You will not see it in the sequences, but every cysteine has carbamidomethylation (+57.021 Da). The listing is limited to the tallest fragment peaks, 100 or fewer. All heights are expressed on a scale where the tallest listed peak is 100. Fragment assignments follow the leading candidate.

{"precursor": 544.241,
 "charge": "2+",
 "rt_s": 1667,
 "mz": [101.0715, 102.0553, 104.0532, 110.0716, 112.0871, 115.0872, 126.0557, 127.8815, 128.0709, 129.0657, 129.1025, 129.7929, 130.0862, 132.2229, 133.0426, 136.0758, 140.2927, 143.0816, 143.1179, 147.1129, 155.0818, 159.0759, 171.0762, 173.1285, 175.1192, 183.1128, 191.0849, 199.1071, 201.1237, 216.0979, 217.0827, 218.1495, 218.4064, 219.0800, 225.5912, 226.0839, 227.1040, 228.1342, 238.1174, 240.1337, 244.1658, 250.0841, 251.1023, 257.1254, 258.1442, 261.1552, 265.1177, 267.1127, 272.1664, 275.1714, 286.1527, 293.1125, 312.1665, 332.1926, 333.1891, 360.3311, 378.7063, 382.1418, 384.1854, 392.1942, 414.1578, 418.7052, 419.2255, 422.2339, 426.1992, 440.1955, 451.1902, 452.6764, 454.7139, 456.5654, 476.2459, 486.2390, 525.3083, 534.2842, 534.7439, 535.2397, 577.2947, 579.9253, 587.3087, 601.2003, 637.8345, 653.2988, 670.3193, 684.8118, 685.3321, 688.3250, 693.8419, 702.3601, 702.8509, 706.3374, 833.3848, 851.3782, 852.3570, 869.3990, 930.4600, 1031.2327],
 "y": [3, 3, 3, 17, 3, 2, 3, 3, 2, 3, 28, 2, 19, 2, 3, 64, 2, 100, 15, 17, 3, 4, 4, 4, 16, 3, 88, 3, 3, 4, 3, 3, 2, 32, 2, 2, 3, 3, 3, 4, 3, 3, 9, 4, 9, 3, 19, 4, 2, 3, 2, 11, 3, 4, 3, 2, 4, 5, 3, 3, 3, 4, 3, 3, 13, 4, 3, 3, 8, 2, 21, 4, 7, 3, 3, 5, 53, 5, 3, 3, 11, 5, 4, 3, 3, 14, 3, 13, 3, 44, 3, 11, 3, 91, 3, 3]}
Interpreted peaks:
y8	869.3990
a2	191.0849
imm(Y)	136.0758
y6	577.2947
y7	706.3374
b2	219.0800
y1-H2O	129.1025
y5	476.2459
int. YE-CO	265.1177
y1-NH3	130.0862
y1	147.1129
y7-H2O	688.3250
y8-H2O^2+	426.1992
int. YE	293.1125
y2-NH3	258.1442
prec-H2O^2+	535.2397
b3	382.1418
int. TG	159.0759
y3	332.1926
imm(M)	104.0532
imm(E)	102.0553
y4	419.2255
y2	275.1714
imm(Q)	101.0715
Candidates, best first:
#1 SMYETGSGQK, probability 99%
Formula: C44H70N12O18S
Backbone bonds with an ion: 8 of 9
Protein match: ARF GTPase-activating protein GIT2 (GIT2, Q14161)
Position in protein: 514-523
Neutral mass: 1086.467 Da
Order taken from the database: S1-M2

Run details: Sample organism: Homo sapiens. Conditions of this sample: material: colorectal tissue, microdissected cells (FFPE); clinical group: normal mucosa. Fragment ions were generated by HCD.